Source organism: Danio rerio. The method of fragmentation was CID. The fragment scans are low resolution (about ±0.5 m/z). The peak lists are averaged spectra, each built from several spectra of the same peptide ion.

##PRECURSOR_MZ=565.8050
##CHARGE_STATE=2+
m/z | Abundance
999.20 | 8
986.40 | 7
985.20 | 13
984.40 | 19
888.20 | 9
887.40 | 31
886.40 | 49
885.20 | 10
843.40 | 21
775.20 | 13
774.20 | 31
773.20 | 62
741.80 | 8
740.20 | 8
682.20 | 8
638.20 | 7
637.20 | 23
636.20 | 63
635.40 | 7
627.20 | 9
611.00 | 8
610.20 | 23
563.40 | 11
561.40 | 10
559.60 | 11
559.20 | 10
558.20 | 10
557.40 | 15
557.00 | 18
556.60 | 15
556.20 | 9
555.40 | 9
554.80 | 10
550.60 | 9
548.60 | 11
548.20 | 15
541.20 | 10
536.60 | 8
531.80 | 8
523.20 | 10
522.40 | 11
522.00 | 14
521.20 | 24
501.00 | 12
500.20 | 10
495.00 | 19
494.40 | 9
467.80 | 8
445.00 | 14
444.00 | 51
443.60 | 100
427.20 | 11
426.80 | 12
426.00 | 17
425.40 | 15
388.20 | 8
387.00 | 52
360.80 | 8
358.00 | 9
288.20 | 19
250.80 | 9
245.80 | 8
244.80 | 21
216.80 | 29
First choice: MILHDFQVK, almost certain, 99%
PTMs: none
Elemental formula: C52H83N13O13S
Calculated monoisotopic mass: 1129.5954 Da
Intensity explained: 46%
Bond coverage: 6 of 8
Annotation:
mz,ion
443.60,y_7^2
636.20,y_5
773.20,y_6
387.00,y_6^2
886.40,y_7
774.20,y_6 iso1
887.40,y_7 iso1
521.20,y_4
610.20,b_5
637.20,y_5 iso1
984.40,b_8
556.60,precursor-18^2
500.20,y_8^2
358.00,b_3
740.20,b_6-17